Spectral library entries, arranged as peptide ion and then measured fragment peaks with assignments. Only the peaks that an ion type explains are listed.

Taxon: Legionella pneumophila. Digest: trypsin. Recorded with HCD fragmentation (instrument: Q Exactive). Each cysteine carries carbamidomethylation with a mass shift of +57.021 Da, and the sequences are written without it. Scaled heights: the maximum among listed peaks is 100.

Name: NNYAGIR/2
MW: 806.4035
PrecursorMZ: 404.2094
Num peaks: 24
136.076 35 immonium Y
143.118 3 int(GI-CO)
158.092 6 y1-NH3
171.113 2 int(GI)
175.119 29 y1
201.098 6 a2
207.113 20 int(YA-CO)
211.083 2 b2-H2O
212.067 28 b2-NH3
229.093 33 b2
235.108 5 int(YA)
271.177 3 y2-NH3
288.203 6 y2
292.129 2 int(YAG)
328.198 5 y3-NH3
345.224 70 y3
375.130 10 b3-NH3
392.156 7 b3
399.235 5 y4-NH3
416.261 100 y4
562.299 4 y5-NH3
579.325 70 y5
676.342 12 y6-NH3
693.369 11 y6
Confidence: firm

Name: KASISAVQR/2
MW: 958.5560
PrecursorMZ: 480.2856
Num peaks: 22
101.108 8 a1
172.145 2 a2
175.119 15 y1
182.129 5 b2-H2O
183.113 11 b2-NH3
200.140 15 b2
270.145 6 b3-NH3
286.151 7 y2-NH3
287.172 4 b3
372.261 5 a4
385.219 2 y3-NH3
400.256 4 b4
402.246 4 y3
471.281 4 precursor-H2O²⁺
471.770 3 precursor-NH3²⁺
473.284 11 y4
560.316 49 y5
673.400 19 y6
742.421 6 y7-H2O
760.432 100 y7
813.458 4 y8-H2O
831.469 82 y8
Confidence: firm

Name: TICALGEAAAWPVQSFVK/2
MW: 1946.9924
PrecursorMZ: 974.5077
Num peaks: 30
120.081 31 immonium F
133.043 24 immonium C(cam)
147.113 6 y1
187.144 19 a2
215.139 20 b2
229.155 6 y2-NH3
325.187 13 int(PVQ)
345.159 25 int(ICA)
375.170 18 b3
393.249 7 y3
428.196 29 b4-H2O
446.207 26 b4
462.235 22 int(VQSF)
480.282 14 y4
541.280 16 b5-H2O
559.290 11 b5
608.341 11 y5
658.356 8 int(PVQSFV)
727.344 6 b7-H2O
798.383 8 b8-H2O
804.462 100 y7
869.420 6 b9-H2O
940.455 6 b10-H2O
990.541 48 y8
1061.578 28 y9
1132.615 26 y10
1203.653 26 y11
1332.696 7 y12
1389.717 35 y13
1502.803 10 y14
Confidence: firm